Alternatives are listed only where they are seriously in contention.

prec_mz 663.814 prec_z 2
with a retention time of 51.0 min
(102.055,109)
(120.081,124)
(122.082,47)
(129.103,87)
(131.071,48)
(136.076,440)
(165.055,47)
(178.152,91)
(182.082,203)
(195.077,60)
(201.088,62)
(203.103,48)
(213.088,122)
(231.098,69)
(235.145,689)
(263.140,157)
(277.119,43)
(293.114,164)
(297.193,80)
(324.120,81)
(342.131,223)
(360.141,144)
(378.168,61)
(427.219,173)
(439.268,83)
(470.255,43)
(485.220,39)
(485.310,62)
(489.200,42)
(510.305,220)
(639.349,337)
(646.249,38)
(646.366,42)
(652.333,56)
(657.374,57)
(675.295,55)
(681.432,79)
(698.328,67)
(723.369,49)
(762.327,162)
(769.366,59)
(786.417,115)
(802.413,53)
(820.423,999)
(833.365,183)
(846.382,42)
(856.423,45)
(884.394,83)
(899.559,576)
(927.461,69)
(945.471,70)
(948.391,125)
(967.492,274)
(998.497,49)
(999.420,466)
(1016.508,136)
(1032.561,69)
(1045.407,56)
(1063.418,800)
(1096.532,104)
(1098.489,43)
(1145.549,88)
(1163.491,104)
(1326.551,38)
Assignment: ETEFPAKAAAEY - 99%
Mods: none | Formula: C60H87N13O21 | Calculated monoisotopic mass: 1325.6139 Da | Intensity explained: 44% | Source protein: Transcription factor AP-2-epsilon (TFAP2E, Q6VUC0) | Protein's organism: Homo sapiens | Neutral mass: 1325.613 Da
Fragment annotation: a1 102.06, immonium F 120.08, immonium Y 136.08, y1 182.08, a2 203.10, b2-H2O 213.09, b2 231.10, y2-H2O 293.11, PAK internal 297.19, b3-H2O 342.13, b3 360.14, TEF internal 378.17, PAKAA internal 439.27, b4-H2O 489.20, PAKAAA internal 510.31, y6 652.33, b6 675.30, y7 723.37, y8-H2O 802.41, y8 820.42, b8-H2O 856.42, b9-H2O 927.46, b9 945.47, y9 967.49, b10-H2O 998.50, b10 1016.51, y10 1096.53, b11 1145.55

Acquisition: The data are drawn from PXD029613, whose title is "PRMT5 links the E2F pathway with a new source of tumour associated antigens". Sample from Homo sapiens. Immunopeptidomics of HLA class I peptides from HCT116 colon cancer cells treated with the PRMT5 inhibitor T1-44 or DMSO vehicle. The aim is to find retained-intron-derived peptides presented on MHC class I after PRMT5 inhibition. Recorded for this sample: strain: HCT116; material: colon cancer cells. No enzymatic digestion preceded the measurement of these peptides. Acquisition was done on Orbitrap Fusion Lumos.